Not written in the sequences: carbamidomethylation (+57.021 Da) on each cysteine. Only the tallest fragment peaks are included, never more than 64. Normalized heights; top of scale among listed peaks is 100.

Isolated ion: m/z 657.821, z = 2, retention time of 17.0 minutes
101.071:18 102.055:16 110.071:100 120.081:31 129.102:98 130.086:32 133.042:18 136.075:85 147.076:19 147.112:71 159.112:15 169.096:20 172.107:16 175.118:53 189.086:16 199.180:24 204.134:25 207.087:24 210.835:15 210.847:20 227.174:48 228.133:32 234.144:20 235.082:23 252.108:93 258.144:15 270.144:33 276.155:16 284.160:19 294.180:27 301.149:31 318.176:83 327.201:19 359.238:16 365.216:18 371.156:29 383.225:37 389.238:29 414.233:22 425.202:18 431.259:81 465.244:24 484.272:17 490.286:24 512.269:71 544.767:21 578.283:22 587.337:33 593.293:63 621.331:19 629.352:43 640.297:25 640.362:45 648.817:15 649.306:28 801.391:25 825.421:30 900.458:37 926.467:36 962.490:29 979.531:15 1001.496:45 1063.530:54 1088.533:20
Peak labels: 147.112 is y1 | 294.180 is y2 | 465.244 is y4 | 621.331 is y6 | 825.421 is y8 | 926.467 is y9 | 1063.530 is y10 | 252.108 is b2 | 129.102 is y1-H2O | 130.086 is y1-NH3 | 235.082 is b2-NH3 | 371.156 is b3-H2O | 648.817 is precursor-H2O^2 | 649.306 is precursor-NH3^2 | 110.071 is immonium H | 120.081 is immonium F
Interpretation: HNHTGFGVGNFK
Probability correct: 99%
PTMs: none | Chemical formula: C59H83N19O16 | Explained intensity: 33% | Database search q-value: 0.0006 | Precursor neutral mass: 1313.627 Da | Order taken from the database: H1-N2, G5-F6, G7-V8, G9-N10

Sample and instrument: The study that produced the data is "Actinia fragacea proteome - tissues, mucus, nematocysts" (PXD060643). The material is from Actinia fragacea. Experimental condition: extract: SDT buffer protein extract, trypsin digest. Enzymatic digestion was performed using trypsin. The instrument in this experiment was Q Exactive HF.